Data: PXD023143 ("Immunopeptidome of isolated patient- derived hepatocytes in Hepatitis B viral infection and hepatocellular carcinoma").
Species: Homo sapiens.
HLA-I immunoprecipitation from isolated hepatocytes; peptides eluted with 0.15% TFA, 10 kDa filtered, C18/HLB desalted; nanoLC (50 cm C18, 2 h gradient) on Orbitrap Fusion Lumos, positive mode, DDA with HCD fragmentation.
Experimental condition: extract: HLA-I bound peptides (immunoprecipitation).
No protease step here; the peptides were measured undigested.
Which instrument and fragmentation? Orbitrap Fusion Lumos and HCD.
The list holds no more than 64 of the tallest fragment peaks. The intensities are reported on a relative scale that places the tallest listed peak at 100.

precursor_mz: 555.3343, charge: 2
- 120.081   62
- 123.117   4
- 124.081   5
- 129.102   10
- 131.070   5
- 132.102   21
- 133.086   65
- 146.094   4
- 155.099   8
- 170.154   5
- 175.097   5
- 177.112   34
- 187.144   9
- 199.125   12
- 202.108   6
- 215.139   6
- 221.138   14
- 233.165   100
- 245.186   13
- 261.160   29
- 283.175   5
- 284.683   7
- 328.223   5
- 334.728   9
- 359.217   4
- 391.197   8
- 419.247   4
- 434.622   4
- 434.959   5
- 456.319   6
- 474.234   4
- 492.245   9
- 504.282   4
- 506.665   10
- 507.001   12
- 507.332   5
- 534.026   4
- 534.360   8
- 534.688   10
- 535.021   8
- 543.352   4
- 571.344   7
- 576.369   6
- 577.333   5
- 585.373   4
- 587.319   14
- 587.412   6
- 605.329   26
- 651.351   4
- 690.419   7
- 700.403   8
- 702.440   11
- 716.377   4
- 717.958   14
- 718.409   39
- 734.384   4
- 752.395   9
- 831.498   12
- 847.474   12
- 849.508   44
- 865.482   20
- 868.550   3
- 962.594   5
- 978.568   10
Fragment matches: 120.081 F immonium, 132.102 y(1)+, 187.144 internal-TL-CO, 215.139 internal-TL, 233.165 a(2)+, 245.186 y(2)+, 261.160 b(2)+, 328.223 internal-TLL, 391.197 internal-FDK, 456.319 internal-KTLL, 492.245 internal-FDKT, 504.282 internal-LFDK, 587.412 y(5)+, 651.351 b(5)+, 702.440 y(6)+, 734.384 b(6)-H2O+, 752.395 b(6)+, 831.498 y(7)-H2O+, 847.474 b(7)-H2O+, 849.508 y(7)+, 865.482 b(7)+, 962.594 y(8)+, 978.568 b(8)+
Best match: FLFDKTLLI (confidence 99%)
PTMs: none
Theoretical neutral mass: 1108.6532 Da
Error: +0.7 ppm
Cleavages seen: 8 of 8
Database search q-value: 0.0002
Neutral mass: 1108.654 Da